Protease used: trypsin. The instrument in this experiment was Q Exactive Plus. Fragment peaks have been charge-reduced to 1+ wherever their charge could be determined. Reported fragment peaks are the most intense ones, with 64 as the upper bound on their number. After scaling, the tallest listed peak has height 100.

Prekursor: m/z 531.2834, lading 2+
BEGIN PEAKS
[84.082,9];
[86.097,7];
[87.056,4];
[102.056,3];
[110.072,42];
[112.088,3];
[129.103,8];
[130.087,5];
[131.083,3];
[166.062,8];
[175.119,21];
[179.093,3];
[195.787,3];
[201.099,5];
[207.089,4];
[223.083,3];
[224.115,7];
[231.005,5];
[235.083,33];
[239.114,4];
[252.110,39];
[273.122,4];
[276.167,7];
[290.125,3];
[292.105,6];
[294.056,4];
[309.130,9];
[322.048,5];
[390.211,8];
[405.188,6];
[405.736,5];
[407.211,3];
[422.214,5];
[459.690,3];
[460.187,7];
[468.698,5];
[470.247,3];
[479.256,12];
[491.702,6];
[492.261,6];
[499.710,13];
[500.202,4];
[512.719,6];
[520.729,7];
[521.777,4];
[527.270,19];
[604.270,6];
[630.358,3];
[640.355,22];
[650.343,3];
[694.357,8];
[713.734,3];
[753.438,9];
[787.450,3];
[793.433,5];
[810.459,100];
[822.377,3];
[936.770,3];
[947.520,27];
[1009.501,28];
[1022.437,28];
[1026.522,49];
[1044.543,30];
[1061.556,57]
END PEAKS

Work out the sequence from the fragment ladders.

The precursor sits at m/z 531.2834 with charge 2+, so the neutral mass is 1060.552 Da.

y ladder, starting at 19.018 for water plus a proton, read from the C-terminus:
y1 175.119: +156.101 = R
y(n) 390.211: +215.092 = maybe N + T, or Q + S; order not shown
y(n) 527.270: +137.059 = H
y(n) 640.355: +113.085 = L/I
y(n) 753.438: +113.083 = L/I
y(n) 810.459: +57.021 = G
y(n) 947.520: +137.061 = H
Step from the last y ion to MH+: 114.04 = N

Reading the b ions from the N-terminus, with a proton (1.007) as the start:
b2 252.110: +251.103 = maybe H + N; order not shown
b3 309.130: +57.020 = G
b4 422.214: +113.084 = L/I

Reading, N- to C-terminus: NHGLLH{215.092}R (unresolved stretches are given as masses). Mass does not tell L from I, so L stands for either.

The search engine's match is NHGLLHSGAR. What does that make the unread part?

215.092: SGA, 215.091 by calculation
The whole peptide comes to 1060.553 Da, against 1060.552 measured.

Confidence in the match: 99%
Ions assigned: [(175.119, "y1"), (390.211, "y4"), (527.270, "y5"), (640.355, "y6"), (753.438, "y7"), (810.459, "y8"), (405.736, "y8²⁺"), (947.520, "y9"), (252.110, "b2"), (309.130, "b3"), (422.214, "b4"), (793.433, "y8-NH3"), (235.083, "b2-NH3"), (292.105, "b3-NH3"), (405.188, "b4-NH3"), (87.056, "a1"), (224.115, "a2"), (1061.556, "precursor"), (86.097, "immonium L/I"), (110.072, "immonium H"), (112.088, "immonium R-NH3")]